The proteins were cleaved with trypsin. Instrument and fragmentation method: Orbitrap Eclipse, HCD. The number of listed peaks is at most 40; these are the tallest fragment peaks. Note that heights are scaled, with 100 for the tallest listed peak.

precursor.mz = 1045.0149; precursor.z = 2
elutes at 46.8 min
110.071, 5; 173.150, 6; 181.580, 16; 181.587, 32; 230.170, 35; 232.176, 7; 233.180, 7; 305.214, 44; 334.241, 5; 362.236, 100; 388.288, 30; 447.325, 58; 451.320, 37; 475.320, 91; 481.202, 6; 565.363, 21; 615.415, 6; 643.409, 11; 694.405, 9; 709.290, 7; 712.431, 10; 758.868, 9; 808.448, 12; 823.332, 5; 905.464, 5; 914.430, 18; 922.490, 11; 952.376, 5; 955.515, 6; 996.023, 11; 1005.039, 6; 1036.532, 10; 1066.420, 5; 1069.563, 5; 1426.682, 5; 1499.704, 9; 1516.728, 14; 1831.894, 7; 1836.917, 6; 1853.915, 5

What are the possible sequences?
[TMTpro]-GLPAS[Phospho]NENNNENK[TMTpro]
Posterior probability: 0.99

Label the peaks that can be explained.
451.320 [y1], 565.363 [y2], 694.405 [y3], 808.448 [y4], 922.490 [y5], 1036.532 [y6], 362.236 [b1], 475.320 [b2], 643.409 [b4], 905.464 [y5-NH3], 1516.728 [y11-H3PO4], 758.868 [y11-H3PO4++], 712.431 [b5-H3PO4], 955.515 [b7-H3PO4], 1069.563 [b8-H3PO4], 1426.682 [b11-H3PO4], 334.241 [a1], 447.325 [a2], 615.415 [a4], 996.023 [prec-H3PO4++], 305.214 [cleaved tag]

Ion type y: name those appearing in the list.
y1, y2, y3, y4, y5 and y6.

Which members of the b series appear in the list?
b1, b2 and b4.